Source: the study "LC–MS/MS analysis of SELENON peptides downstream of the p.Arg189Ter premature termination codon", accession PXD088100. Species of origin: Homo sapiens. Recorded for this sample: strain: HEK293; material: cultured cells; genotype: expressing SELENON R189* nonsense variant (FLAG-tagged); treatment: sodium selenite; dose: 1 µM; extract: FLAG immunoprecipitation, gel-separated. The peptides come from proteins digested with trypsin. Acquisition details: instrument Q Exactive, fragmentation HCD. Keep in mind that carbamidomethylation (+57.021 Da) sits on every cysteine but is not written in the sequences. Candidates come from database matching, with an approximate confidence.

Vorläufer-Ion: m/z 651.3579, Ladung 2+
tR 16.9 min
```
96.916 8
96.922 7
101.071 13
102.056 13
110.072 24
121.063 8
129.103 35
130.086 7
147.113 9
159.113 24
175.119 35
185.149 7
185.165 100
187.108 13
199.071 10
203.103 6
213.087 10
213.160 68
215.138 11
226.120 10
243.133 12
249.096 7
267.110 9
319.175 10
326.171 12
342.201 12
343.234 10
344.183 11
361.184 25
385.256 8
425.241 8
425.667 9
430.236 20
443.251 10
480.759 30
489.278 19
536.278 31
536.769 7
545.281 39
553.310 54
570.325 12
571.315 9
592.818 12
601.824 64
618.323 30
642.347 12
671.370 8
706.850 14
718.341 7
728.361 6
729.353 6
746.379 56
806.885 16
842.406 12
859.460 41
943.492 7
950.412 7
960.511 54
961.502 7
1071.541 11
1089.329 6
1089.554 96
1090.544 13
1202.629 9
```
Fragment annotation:
ion	m/z
y1	175.119
y3	361.184
y4	489.278
y5	618.323
y6	746.379
y7	859.460
y7^2	430.236
y8	960.511
y8^2	480.759
y9	1089.554
y9^2	545.281
y10	1202.629
y10^2	601.824
b2	213.160
b3	342.201
b4	443.251
y6-17	729.353
y8-17	943.492
y9-18	1071.541
y9-18^2	536.278
y9-17^2	536.769
y10-18^2	592.818
b4-18	425.241
a2	185.165
prec-18^2	642.347
internal-TL	215.138
internal-LE	243.133
internal-LET-18	326.171
internal-LET	344.183
imm. Q	101.071
imm. E	102.056
Likeliest peptide: VLETLQEKGER (confidence 99%)
Modified residues: none; Elemental formula: C55H96N16O20; Precursor mass error: +2.0 ppm; Matched intensity: 68%; From protein: Glutamate--cysteine ligase catalytic subunit (GCLC, P48506); Protein's organism: Homo sapiens; Observed mass: 1300.701 Da